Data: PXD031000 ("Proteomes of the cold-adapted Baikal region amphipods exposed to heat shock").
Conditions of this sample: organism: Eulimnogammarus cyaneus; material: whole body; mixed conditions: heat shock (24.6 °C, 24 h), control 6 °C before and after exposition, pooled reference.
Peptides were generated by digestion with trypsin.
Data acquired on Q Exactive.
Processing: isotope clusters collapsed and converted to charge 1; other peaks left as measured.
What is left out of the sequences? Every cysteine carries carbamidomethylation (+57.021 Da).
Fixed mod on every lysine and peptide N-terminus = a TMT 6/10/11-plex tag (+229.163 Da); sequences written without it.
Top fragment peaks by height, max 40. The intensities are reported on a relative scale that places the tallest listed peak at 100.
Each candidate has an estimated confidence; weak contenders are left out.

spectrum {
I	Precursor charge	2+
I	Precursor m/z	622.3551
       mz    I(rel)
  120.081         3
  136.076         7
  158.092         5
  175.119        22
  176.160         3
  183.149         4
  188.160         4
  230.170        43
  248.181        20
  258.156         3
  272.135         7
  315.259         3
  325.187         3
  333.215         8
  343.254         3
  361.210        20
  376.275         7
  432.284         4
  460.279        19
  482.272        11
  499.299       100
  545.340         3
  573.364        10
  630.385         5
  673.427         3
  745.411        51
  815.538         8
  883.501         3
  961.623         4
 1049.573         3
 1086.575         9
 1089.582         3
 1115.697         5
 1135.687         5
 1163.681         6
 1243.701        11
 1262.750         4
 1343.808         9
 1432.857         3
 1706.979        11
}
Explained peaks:
175.119 → y1 +R
499.299 → y4 +PLN
883.501 → y8
361.210 → b1 +M
460.279 → b2 +V
573.364 → b3 +I
630.385 → b4 +G
745.411 → b5 +D
158.092 → y1-NH3
272.135 → y2-NH3
482.272 → y4-NH3
333.215 → a1
432.284 → a2
1243.701 → p
325.187 → int(PLN)
230.170 → whole tag
Match: MVIGDPLNR
Assignment confidence: very high, 99%
Formula: C51[13C]4H95N14[15N]O15S
Theoretical neutral mass: 1242.6957 Da
Error: -0.1 ppm
Share of listed intensity explained: 71%